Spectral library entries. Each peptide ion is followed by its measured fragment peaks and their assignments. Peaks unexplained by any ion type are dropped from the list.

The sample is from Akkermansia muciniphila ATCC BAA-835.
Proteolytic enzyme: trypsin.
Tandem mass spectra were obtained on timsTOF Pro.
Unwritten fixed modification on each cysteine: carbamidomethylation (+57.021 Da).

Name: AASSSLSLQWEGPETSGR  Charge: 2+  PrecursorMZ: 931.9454
mz: 1862.876, int: 100 p
mz: 1146.512, int: 3 y10
mz: 1018.465, int: 2 y9
mz: 1013.497, int: 1 b10-H2O
mz: 845.424, int: 2 b9
mz: 832.376, int: 7 y8
mz: 717.379, int: 1 b8
mz: 703.332, int: 8 y7
mz: 699.364, int: 2 b8-H2O
mz: 646.316, int: 3 y6
mz: 604.291, int: 2 b7
mz: 517.258, int: 2 b6
mz: 499.252, int: 2 b6-H2O
mz: 420.218, int: 1 y4
mz: 319.171, int: 2 y3
Probability: 0.99

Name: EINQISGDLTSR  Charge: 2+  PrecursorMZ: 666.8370
mz: 1332.671, int: 30 p
mz: 1090.546, int: 27 y10
mz: 1073.519, int: 7 y10-NH3
mz: 976.504, int: 13 y9
mz: 848.442, int: 43 y8
mz: 735.360, int: 100 y7
mz: 717.349, int: 5 y7-H2O
mz: 685.348, int: 2 b6
mz: 648.329, int: 26 y6
mz: 598.322, int: 16 b5
mz: 591.307, int: 4 y5
mz: 581.292, int: 4 b5-NH3
mz: 580.306, int: 7 b5-H2O
mz: 570.319, int: 8 a5
mz: 485.232, int: 24 b4
mz: 479.743, int: 3 y9-H2O^2+
mz: 476.284, int: 10 y4
mz: 467.223, int: 17 b4-H2O
mz: 363.197, int: 9 y3
mz: 357.177, int: 4 b3
mz: 356.191, int: 12 internal INQ
mz: 339.162, int: 11 b3-H2O
mz: 262.147, int: 2 y2
mz: 243.134, int: 2 b2
mz: 243.108, int: 3 internal NQ
mz: 215.139, int: 3 a2
Probability: 0.99

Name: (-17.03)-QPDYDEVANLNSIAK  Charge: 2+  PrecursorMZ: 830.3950
mz: 1173.608, int: 13 y11
mz: 1155.588, int: 2 y11-H2O
mz: 1058.579, int: 22 y10
mz: 1015.391, int: 3 b9
mz: 929.538, int: 43 y9
mz: 912.518, int: 3 y9-NH3
mz: 901.354, int: 17 b8
mz: 821.385, int: 4 p-H2O^2+
mz: 813.445, int: 15 y8-NH3
mz: 812.452, int: 4 y8-H2O
mz: 812.305, int: 12 b7-H2O
mz: 759.432, int: 62 y7
mz: 742.406, int: 4 y7-NH3
mz: 731.249, int: 100 b6
mz: 713.239, int: 16 b6-H2O
mz: 703.256, int: 8 a6
mz: 668.838, int: 6 y12^2+
mz: 659.832, int: 2 y12-H2O^2+
mz: 645.389, int: 37 y6
mz: 602.206, int: 91 b5
mz: 584.197, int: 9 b5-H2O
mz: 574.214, int: 2 a5
mz: 532.307, int: 36 y5
mz: 523.166, int: 9 internal DYDE
mz: 487.180, int: 38 b4
mz: 459.187, int: 60 a4
mz: 418.265, int: 16 y4
mz: 408.135, int: 4 internal YDE
mz: 394.124, int: 13 internal DYD
mz: 331.233, int: 9 y3
mz: 324.119, int: 16 b3
mz: 296.120, int: 2 a3
mz: 279.098, int: 3 internal DY
mz: 251.104, int: 12 internal DY-CO
Probability: 0.99